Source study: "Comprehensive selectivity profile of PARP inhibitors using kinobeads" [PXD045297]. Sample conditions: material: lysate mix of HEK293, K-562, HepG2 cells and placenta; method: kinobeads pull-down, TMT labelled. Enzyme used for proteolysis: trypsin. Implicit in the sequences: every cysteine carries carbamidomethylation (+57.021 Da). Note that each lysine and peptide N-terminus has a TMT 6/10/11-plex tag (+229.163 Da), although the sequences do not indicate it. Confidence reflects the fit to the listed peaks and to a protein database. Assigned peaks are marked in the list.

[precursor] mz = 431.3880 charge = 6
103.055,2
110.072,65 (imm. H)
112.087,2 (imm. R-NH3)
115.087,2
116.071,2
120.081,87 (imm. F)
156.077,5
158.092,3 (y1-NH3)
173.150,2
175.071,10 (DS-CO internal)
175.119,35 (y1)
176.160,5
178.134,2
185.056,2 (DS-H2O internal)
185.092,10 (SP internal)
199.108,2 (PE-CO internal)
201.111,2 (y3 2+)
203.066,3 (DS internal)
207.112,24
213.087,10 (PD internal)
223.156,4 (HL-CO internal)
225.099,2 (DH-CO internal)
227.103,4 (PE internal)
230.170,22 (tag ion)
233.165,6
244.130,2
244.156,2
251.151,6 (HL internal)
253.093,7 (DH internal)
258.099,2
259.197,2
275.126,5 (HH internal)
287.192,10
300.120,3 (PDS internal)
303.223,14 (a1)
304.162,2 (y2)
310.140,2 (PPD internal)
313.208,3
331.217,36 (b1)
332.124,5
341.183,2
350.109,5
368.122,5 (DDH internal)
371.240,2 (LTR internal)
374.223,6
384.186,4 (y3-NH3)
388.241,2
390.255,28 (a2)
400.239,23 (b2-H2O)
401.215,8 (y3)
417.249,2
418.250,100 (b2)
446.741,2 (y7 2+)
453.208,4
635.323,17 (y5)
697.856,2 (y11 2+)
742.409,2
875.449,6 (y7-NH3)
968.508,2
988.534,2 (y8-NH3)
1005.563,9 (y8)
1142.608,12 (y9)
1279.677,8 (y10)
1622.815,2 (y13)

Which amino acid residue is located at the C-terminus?
The residue is arginine (R).

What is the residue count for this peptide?
Peptide length = 20 residues.

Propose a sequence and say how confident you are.
TSPPDSFLDDHHLTRPHPER
How sure: secure, 99%

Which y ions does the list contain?
y1, y2, y3, y5, y7, y8, y9, y10, y11 and y13.

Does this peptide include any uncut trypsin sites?
Zero missed sites.

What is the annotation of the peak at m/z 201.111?
The m/z 201.111 peak is y3 2+, meaning the last 3 residues (PER), charge 2+.